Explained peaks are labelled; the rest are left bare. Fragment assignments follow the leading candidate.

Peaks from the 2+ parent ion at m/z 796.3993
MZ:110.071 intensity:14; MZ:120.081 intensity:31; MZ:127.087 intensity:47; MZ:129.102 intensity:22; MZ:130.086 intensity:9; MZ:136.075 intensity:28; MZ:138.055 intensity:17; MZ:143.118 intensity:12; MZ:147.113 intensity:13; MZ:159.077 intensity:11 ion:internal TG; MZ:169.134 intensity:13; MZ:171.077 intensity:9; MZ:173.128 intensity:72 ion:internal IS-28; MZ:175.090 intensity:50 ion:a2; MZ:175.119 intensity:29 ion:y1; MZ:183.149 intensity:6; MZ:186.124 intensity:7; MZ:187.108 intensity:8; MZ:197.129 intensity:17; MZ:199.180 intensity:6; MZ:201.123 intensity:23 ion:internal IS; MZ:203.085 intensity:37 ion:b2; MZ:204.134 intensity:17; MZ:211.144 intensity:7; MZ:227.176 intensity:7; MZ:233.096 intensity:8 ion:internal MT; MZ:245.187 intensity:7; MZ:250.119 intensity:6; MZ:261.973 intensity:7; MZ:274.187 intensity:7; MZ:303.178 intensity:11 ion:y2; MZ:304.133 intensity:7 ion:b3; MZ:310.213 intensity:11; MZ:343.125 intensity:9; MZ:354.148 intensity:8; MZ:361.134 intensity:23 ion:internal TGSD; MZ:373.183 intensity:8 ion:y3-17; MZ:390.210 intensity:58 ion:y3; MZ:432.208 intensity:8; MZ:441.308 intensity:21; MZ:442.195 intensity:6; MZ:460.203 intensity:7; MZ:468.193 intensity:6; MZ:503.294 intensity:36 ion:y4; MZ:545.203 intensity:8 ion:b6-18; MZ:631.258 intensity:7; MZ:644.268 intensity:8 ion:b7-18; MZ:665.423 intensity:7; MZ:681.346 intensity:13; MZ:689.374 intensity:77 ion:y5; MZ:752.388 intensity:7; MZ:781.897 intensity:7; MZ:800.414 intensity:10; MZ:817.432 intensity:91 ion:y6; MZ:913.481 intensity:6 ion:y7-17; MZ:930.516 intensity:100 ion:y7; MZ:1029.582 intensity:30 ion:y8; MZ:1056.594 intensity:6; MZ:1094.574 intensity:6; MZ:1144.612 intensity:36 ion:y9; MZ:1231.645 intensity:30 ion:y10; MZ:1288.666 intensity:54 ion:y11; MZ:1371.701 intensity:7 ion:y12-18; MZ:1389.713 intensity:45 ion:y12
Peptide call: AMTGSDVLQWISQR (secure)
Modifications: none | Formula: C68H110N20O22S | Monoisotopic mass: 1590.7824 Da | Precursor error: +1.0 ppm | Share of listed intensity explained: 66% | Protein's organism: Bos taurus | Observed mass: 1590.784 Da | Cleavage: one end was not made by the enzyme | Order not shown by the fragments: A1-M2

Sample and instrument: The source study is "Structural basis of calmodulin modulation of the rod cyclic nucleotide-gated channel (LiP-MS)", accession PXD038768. Material from Bos taurus was analysed. Sample conditions: material: rod outer segment membranes. Proteins were proteolysed with trypsin. The instrument in this experiment was Orbitrap Exploris 480; ions were fragmented by HCD.